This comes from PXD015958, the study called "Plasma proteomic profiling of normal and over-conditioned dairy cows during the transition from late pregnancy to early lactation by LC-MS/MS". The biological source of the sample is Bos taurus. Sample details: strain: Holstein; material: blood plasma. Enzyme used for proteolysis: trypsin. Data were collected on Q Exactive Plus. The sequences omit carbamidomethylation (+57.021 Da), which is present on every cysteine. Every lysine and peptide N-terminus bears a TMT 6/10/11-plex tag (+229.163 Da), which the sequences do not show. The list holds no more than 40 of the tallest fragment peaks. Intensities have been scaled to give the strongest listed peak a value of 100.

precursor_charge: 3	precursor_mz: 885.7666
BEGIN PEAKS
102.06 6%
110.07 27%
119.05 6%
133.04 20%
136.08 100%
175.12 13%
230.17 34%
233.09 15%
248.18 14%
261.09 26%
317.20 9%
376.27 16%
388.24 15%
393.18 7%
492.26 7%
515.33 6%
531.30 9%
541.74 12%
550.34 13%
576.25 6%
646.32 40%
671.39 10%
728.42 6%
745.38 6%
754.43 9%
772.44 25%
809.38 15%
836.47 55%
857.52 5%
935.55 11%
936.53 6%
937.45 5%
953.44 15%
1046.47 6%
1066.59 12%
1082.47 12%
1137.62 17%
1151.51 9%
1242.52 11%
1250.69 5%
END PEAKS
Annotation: imm. E (102.06), imm. H (110.07), imm. C(cam) (133.04), imm. Y (136.08), y1 (175.12), intact tag (230.17), b1 (317.20), internal PSHA (393.18), internal PSHAV (492.26), y5 (515.33), b3 (531.30), b4 (646.32), b5 (809.38), y8 (836.47), y9 (935.55), b6 (937.45)
Putative peptide: SVDDYQECYLAM[Oxidation]VPSHAVVAR (fairly confident, 90%)
Calculated mass: 2654.2672 Da
Intensity explained: 57%
Bond coverage: 9 of 20
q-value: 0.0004
Protein match: Serotransferrin (TF, Q29443)
Residues: 257-277
Species: Bos taurus
Measured neutral mass: 2654.278 Da
Order not shown by the fragments: V2-D3, E7-M12, P14-H16, A17-A20